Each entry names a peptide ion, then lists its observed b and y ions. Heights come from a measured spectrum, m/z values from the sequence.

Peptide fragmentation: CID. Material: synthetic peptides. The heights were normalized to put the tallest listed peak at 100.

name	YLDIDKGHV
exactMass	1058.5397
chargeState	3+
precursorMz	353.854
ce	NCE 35
Peak m/z    rel_int (%) assignment
-----------------------------------
118.0863    1           y1
128.0762    1           y2^2
220.6344    3           y4^2
255.1452    1           y2
277.1547    13          b2
278.1479    4           y5^2
312.1666    4           y3
334.6899    18          y6^2
374.6974    1           b6^2
392.1816    100         b3
392.2034    100         y7^2
403.2082    1           b7^2
440.2616    5           y4
448.7455    90          y8^2
471.7376    12          b8^2
505.2657    1           b4
555.2885    6           y5
620.2926    1           b5
668.3726    2           y6
748.3876    1           b6
783.3995    1           y7
805.4091    1           b7

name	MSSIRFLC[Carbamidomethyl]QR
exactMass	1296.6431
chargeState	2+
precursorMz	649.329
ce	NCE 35
Peak m/z    rel_int (%) assignment
-----------------------------------
219.0798    7           b2
288.1521    14          b5^2
303.1775    27          y2
306.1118    6           b3
362.1840    5           y5^2
418.2284    3           b7^2
419.1959    7           b4
440.2345    13          y6^2
463.2082    37          y3
496.7766    15          y7^2
498.2437    6           b8^2
540.2925    21          y8^2
562.2730    13          b9^2
575.2970    50          b5
576.2922    58          y4
583.8086    14          y9^2
722.3654    16          b6
723.3607    100         y5
835.4495    57          b7
879.4618    1           y6
992.5458    2           y7
995.4801    24          b8
1079.5779   2           y8
1123.5387   48          b9

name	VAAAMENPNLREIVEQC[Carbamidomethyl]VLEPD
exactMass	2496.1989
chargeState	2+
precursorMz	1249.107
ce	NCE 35
Peak m/z    rel_int (%) assignment
-----------------------------------
360.1401    2           y3
444.2275    1           b5
473.2242    2           y4
572.2926    3           y5
573.2701    4           b6
584.3006    1           b11^2
648.8219    1           b12^2
687.3130    7           b7
705.3639    2           b13^2
732.3232    9           y6
754.8981    3           b14^2
784.3658    2           b8
800.4060    3           y13^2
819.4194    5           b15^2
857.4274    3           y14^2
860.3818    12          y7
883.4487    10          b16^2
898.4088    5           b9
989.4244    18          y8
1011.4928   14          b10
1012.9982   19          b18^2
1027.4966   4           y17^2
1088.4928   11          y9
1093.0168   3           y18^2
1128.5354   4           y19^2
1167.5939   15          b11
1201.5769   2           y10
1296.6365   8           b12
1330.6195   2           y11
1409.7206   59          b13
1486.7206   7           y12
1508.7889   100         b14
1599.8047   2           y13
1637.8315   36          b15
1713.8477   1           y14
1765.8901   32          b16
1810.9004   8           y15
1924.9434   3           y16
1925.9208   8           b17

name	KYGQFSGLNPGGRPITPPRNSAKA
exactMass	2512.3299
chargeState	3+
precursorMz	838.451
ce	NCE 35
Peak m/z    rel_int (%) assignment
-----------------------------------
239.1264    1           b4^2
289.1870    1           y3
292.1656    2           b2
349.1870    3           b3
356.1767    1           b6^2
372.2116    1           y7^2
376.2191    1           y4
420.7379    1           y8^2
441.2294    1           b8^2
471.2618    1           y9^2
477.2456    2           b4
490.2620    1           y5
498.2509    1           b9^2
527.8038    1           y10^2
575.2880    1           b11^2
576.3302    2           y11^2
603.7988    1           b12^2
624.3140    3           b5
646.3631    2           y6
654.3807    1           y12^2
681.8493    19          b13^2
682.8915    5           y13^2
711.3461    5           b6
711.4022    5           y14^2
730.3757    1           b14^2
743.4158    4           y7
759.9286    42          y15^2
768.3675    2           b7
816.9501    24          y16^2
837.4415    1           b16^2
840.4686    1           y8
873.4921    6           y17^2
881.4516    4           b8
902.0028    40          y18^2
934.4943    1           b18^2
941.5163    4           y9
945.5189    71          y19^2
995.4945    9           b9
1012.5449   4           b19^2
1019.0530   79          y20^2
1054.6003   1           y10
1069.5663   1           b20^2
1083.0824   21          y21^2
1092.5472   1           b10
1111.5930   62          y22^2
1149.5687   2           b11
1151.6531   24          y11
1193.1248   100         y23^2
1206.5902   1           b12
1212.6484   1           b23^2
1307.7543   1           y12
1362.6913   1           b13
1364.7758   1           y13
1459.7440   1           b14
1518.8500   1           y15
1673.8759   1           b16
1802.9984   1           y18

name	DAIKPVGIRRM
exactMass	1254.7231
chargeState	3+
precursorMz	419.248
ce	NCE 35
Peak m/z    rel_int (%) assignment
-----------------------------------
150.0583    1           y1
153.5834    1           y2^2
187.0713    10          b2
263.1552    1           b5^2
288.1759    1           y4^2
300.1554    2           b3
306.1594    1           y2
316.6867    1           y5^2
341.2001    1           b7^2
366.2209    2           y6^2
397.7422    2           b8^2
414.7473    17          y7^2
428.2504    1           b4
462.2606    1           y3
475.7927    1           b9^2
478.7947    100         y8^2
525.3031    1           b5
535.3368    66          y9^2
553.8433    2           b10^2
570.8553    2           y10^2
624.3715    1           b6
632.3661    1           y5
681.3930    1           b7
731.4345    1           y6
794.4771    1           b8
828.4872    1           y7
950.5782    1           b9

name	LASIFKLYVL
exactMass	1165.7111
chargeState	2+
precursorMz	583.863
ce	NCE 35
Peak m/z    rel_int (%) assignment
-----------------------------------
185.1284    11          b2
231.1703    22          y2
272.1605    7           b3
330.7076    1           b6^2
385.2445    9           b4
394.2336    6           y3
448.2862    1           y7^2
468.7813    11          b8^2
491.8022    8           y8^2
507.3177    5           y4
518.3155    84          b9^2
527.3208    2           y9^2
532.3130    18          b5
635.4127    18          y5
660.4079    11          b6
773.4920    16          b7
782.4811    76          y6
895.5651    11          y7
936.5553    74          b8
982.5972    68          y8
1035.6238   100         b9
1053.6343   3           y9

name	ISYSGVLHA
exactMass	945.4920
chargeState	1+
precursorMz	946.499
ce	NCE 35
Peak m/z    rel_int (%) assignment
-----------------------------------
340.1979    14          y3
364.1867    1           b3
439.2664    2           y4
451.2187    1           b4
496.2878    6           y5
508.2402    1           b5
583.3198    12          y6
607.3086    10          b6
720.3926    11          b7
746.3832    13          y7
833.4152    3           y8
857.4516    100         b8

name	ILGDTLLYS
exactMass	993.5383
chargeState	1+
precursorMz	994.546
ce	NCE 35
Peak m/z    rel_int (%) assignment
-----------------------------------
284.1969    1           b3
382.1973    1           y3
399.2238    7           b4
495.2813    1           y4
500.2715    15          b5
596.3290    2           y5
613.3555    43          b6
711.3560    1           y6
726.4396    60          b7
768.3774    2           y7
881.4615    1           y8
889.5029    100         b8

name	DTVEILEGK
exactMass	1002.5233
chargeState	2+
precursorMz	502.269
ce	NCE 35
Peak m/z    rel_int (%) assignment
-----------------------------------
147.1128    1           y1
204.1343    15          y2
217.0819    22          b2
280.1761    1           y5^2
316.1503    10          b3
333.1768    36          y3
344.6974    1           y6^2
394.2316    24          y7^2
445.1929    21          b4
446.2609    44          y4
558.2770    20          b5
559.3450    44          y5
671.3610    25          b6
688.3876    100         y6
787.4560    75          y7
800.4036    17          b7
857.4251    2           b8
888.5037    1           y8

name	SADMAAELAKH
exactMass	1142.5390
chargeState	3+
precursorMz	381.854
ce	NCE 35
Peak m/z    rel_int (%) assignment
-----------------------------------
156.0768    2           y1
159.0764    7           b2
178.1080    1           y3^2
234.6501    1           y4^2
274.1034    2           b3
284.1717    1           y2
299.1714    1           y5^2
334.6899    1           y6^2
355.2088    1           y3
370.2085    6           y7^2
405.1439    1           b4
435.7287    7           y8^2
468.2929    1           y4
476.1810    1           b5
493.2422    100         y9^2
528.7607    5           y10^2
547.2181    1           b6
597.3355    1           y5
668.3726    1           y6
676.2607    1           b7
739.4097    1           y7
789.3447    1           b8
860.3818    1           b9

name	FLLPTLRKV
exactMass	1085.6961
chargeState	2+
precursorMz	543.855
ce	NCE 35
Peak m/z    rel_int (%) assignment
-----------------------------------
246.1812    1           y2
261.1598    42          b2
308.7107    1           y5^2
357.2371    17          y6^2
374.2438    8           b3
402.2823    1           y3
413.7791    44          y7^2
421.2683    1           b7^2
470.3211    2           y8^2
471.2966    1           b4
485.3158    2           b8^2
515.3664    2           y4
572.3442    1           b5
616.4141    5           y5
685.4283    1           b6
713.4669    100         y6
826.5509    14          y7
841.5294    1           b7
939.6349    1           y8
969.6244    1           b8